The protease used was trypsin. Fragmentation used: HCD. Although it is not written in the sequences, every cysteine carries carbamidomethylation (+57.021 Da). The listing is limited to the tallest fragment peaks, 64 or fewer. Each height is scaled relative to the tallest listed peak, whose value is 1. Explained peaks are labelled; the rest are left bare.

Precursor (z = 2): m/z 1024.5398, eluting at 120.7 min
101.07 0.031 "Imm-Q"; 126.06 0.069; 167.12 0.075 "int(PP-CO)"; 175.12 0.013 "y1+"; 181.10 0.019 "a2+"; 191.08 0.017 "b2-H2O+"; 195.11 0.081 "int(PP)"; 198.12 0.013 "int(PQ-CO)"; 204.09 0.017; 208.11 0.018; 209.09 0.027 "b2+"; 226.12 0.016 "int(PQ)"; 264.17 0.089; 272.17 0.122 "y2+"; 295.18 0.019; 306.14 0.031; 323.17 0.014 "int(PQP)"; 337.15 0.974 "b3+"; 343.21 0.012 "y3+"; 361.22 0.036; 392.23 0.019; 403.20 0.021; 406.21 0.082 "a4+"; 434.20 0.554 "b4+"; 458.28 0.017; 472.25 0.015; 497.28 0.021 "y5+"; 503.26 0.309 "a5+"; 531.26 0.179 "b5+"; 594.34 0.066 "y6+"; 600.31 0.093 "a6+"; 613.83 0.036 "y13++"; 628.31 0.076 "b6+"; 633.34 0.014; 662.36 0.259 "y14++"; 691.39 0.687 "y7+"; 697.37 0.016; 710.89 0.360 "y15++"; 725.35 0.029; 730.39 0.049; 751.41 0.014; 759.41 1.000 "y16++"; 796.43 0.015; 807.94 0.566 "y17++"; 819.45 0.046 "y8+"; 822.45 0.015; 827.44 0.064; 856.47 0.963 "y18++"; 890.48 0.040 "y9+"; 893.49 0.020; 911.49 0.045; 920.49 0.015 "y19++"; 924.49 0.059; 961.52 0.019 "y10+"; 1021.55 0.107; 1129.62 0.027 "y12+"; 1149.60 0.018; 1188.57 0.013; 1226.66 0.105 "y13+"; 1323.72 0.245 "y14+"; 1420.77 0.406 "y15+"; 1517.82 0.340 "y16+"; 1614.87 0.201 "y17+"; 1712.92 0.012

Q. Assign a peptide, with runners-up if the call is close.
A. [Gln->pyro-Glu]-QPQPPPPPPPAAAQPPPGAPR
Estimated confidence: 0.99